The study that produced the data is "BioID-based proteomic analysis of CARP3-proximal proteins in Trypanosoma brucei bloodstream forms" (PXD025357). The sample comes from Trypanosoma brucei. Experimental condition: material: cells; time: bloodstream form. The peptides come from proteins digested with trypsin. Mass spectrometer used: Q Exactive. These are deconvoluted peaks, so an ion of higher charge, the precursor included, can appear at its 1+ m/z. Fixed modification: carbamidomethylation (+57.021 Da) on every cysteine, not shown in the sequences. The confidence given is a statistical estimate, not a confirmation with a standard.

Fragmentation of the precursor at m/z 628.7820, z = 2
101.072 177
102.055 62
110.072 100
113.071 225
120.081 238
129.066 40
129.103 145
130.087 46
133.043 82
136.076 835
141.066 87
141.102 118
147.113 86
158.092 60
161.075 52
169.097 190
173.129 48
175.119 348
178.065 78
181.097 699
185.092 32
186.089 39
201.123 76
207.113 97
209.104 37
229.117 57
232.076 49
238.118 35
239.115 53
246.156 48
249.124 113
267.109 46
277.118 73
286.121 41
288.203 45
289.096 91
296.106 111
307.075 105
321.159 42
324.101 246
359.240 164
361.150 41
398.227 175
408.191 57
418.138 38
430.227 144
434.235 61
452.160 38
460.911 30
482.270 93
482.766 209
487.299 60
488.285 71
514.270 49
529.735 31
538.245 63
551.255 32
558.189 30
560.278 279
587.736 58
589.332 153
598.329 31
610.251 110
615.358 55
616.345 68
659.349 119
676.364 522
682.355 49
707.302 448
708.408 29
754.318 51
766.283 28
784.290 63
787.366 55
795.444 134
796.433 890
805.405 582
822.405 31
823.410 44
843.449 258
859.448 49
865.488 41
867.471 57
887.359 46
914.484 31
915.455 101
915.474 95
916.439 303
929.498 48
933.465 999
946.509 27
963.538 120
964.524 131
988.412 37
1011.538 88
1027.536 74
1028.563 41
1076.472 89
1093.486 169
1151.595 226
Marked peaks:
imm(Q)	101.072
imm(E)	102.055
imm(C(cam))	133.043
imm(Y)	136.076
y1-17	158.092
y1	175.119
y2	288.203
a2	296.106
b2	324.101
y3	359.240
internal CQE	418.138
b3	452.160
y4	488.285
y9-18^2	538.245
y5	589.332
y6	676.364
y7	805.405
y8-18	915.455
y8-17	916.439
y8	933.465
y9-17	1076.472
y9	1093.486
Possible peptides:
  YCQESTEALR (confidence 0.99)
PTMs: only the fixed ones
Molecular formula: C51H81N15O20S
Calculated monoisotopic mass: 1255.5503 Da
Precursor mass error: -0.7 ppm
Bond coverage: 9 of 9